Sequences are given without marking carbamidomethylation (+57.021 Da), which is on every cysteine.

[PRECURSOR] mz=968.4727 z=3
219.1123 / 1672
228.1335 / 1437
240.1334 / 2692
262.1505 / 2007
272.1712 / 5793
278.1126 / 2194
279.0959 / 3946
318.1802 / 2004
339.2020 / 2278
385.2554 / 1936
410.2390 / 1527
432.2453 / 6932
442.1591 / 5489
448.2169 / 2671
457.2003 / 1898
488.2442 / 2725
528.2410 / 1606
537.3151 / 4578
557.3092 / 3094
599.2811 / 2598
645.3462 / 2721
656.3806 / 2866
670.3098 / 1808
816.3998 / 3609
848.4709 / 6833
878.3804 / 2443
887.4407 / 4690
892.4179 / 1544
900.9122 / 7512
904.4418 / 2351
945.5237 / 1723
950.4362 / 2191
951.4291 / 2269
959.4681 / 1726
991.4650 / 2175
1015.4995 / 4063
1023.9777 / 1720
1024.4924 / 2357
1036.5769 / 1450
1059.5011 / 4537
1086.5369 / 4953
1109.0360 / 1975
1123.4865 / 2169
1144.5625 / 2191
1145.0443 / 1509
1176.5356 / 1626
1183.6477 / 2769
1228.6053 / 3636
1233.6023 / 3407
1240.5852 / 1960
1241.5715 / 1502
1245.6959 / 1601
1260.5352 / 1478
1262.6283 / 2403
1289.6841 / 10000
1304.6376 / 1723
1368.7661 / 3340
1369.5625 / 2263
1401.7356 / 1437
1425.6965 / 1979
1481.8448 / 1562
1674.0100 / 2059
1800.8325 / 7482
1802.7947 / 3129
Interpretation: IGYNPAAVAFVPISGWHGDNM[Dioxidation]LEPSTK
Assignment confidence: 0.40
Measured neutral mass: 2902.396 Da
Explained peaks: 432.2453 -> y4, 951.4291 -> y8, 1123.4865 -> y10, 1260.5352 -> y11, 1800.8325 -> y16, 900.9122 -> y16^2, 950.4362 -> y17^2, 1023.9777 -> y18^2, 1059.5011 -> y19^2, 1109.0360 -> y20^2, 1144.5625 -> y21^2, 1228.6053 -> y23^2, 448.2169 -> b4, 892.4179 -> y16-NH3^2, 528.2410 -> b5-NH3, 599.2811 -> b6-NH3, 670.3098 -> b7-NH3, 240.1334 -> int(PAA), 318.1802 -> int(VAF), 339.2020 -> int(PAAV), 410.2390 -> int(PAAVA), 557.3092 -> int(PAAVAF)

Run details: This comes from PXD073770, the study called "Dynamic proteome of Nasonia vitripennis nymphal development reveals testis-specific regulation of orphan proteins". Species: Nasonia vitripennis. The protease here was trypsin. The peptides were measured on Q Exactive HF.